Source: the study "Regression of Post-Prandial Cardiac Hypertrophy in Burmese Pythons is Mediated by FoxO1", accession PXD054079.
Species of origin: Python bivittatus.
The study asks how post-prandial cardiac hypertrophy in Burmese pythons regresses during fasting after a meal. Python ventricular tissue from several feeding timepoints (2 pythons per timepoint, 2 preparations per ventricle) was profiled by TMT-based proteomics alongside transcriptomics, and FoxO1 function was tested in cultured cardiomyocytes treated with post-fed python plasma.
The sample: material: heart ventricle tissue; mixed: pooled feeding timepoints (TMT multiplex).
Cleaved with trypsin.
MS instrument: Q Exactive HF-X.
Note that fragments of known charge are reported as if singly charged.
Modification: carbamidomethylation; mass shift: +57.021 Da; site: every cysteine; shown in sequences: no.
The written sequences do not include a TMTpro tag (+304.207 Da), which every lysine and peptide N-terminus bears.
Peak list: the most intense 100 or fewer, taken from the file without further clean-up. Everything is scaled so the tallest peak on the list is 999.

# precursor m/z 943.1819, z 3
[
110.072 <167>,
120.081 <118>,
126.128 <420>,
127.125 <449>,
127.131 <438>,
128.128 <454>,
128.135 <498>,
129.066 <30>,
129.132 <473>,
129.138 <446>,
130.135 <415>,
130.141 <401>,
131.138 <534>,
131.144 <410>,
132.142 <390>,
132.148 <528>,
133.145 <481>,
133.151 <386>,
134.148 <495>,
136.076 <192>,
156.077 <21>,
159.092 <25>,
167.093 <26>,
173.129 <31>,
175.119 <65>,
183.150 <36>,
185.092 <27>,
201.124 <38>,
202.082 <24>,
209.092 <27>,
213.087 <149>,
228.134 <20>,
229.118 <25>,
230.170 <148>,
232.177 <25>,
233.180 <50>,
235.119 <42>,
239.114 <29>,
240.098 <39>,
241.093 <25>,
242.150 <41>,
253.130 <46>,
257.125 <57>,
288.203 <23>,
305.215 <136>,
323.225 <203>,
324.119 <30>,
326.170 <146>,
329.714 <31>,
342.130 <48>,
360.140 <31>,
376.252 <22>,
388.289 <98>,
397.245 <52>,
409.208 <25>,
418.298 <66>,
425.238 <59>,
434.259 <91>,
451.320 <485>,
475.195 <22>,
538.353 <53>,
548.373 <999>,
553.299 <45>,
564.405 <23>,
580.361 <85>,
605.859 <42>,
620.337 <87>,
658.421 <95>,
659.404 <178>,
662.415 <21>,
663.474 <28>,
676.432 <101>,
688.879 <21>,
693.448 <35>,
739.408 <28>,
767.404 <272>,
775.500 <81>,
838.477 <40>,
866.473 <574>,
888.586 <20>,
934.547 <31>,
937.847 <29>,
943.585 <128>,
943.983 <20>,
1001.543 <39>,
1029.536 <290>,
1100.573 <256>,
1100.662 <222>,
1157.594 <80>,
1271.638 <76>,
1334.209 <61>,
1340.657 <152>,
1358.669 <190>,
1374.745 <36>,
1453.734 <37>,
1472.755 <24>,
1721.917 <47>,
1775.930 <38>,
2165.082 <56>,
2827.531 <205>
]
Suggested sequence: EWFVYAGNSLQQPDLVQPK
Match confidence: confident, 99%
Formula: C119[13C]14H201N27[15N]4O36
Explained intensity: 86%
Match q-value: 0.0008
Stretches of unproven order: L10-Q12, P13-D14
Assigned peaks: imm. F = 120.081, tag reporter = 126.128, tag reporter = 127.125, tag reporter = 127.131, tag reporter = 128.128, tag reporter = 128.135, internal AG = 129.066, tag reporter = 129.132, tag reporter = 129.138, tag reporter = 130.135, tag reporter = 130.141, tag reporter = 131.138, tag reporter = 131.144, tag reporter = 132.142, tag reporter = 132.148, tag reporter = 133.145, tag reporter = 133.151, tag reporter = 134.148, imm. Y = 136.076, imm. W = 159.092, internal SL-CO = 173.129, internal PD-CO = 185.092, internal SL = 201.124, internal NS = 202.082, internal PD = 213.087, internal VQ = 228.134, internal DL = 229.118, internal LQ = 242.150, internal QQ = 257.125, intact tag = 305.215, internal PDL = 326.170, internal PDLV = 425.238, b(1) = 434.259, y(1) = 451.320, y(2) = 548.373, internal PDLVQ = 553.299, y(8)-H2O^2+ = 605.859, b(2) = 620.337, y(3)-H2O = 658.421, y(3)-NH3 = 659.404, y(3) = 676.432, a(3) = 739.408, b(3) = 767.404, y(4) = 775.500, a(4) = 838.477, b(4) = 866.473, y(5) = 888.586, a(5) = 1001.543, b(5) = 1029.536, b(6) = 1100.573, y(7) = 1100.662, b(7) = 1157.594, b(8) = 1271.638, b(9)-H2O = 1340.657, b(9) = 1358.669, b(10)-H2O = 1453.734, prec = 2827.531